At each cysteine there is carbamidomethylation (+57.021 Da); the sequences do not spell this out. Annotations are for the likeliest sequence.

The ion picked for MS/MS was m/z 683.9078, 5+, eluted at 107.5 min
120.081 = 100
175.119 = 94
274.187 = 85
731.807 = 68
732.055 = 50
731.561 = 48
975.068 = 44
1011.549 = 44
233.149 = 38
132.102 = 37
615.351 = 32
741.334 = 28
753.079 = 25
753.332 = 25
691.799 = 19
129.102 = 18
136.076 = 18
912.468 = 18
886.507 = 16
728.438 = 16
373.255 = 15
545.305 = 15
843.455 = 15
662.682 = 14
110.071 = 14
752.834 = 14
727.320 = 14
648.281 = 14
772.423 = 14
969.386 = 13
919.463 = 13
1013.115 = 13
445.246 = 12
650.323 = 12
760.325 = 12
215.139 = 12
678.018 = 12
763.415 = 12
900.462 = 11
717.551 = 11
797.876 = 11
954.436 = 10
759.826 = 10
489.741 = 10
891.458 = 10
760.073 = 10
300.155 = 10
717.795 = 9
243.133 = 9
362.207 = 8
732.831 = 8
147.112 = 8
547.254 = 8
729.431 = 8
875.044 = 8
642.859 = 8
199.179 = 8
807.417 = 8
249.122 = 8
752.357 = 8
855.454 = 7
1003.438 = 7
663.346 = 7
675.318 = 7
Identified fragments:
y(1): 132.102
y(2): 233.149
b(8)++: 489.741
b(9)++: 547.254
b(11)++: 648.281
b(12)++: 691.799
b(13)++: 741.334
b(14)++: 797.876
b(26)+++: 975.068
y(2)-H2O: 215.139
y(3)-H2O: 362.207
Imm-H: 110.071
Imm-F: 120.081
Rank 1: HKRPDNTEDSDSVLNDMSHGRDDEDGIFTL (confidence 90%)
Mods: none | Molecular formula: C139H215N43O56S | Calculated monoisotopic mass: 3414.5019 Da | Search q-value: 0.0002 | Protein: T-cell immunoglobulin and mucin domain-containing protein 4 (Timd4, Q6U7R4) | Position in protein: 314-343 | Organism: Mus musculus

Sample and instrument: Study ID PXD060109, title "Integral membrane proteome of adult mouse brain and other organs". Species of origin: Mus musculus. Recorded for this sample: genotype: wild type; material: spleen; extract: integral membrane fraction (carbonate-extracted); time: adult. Peptides were generated by digestion with trypsin.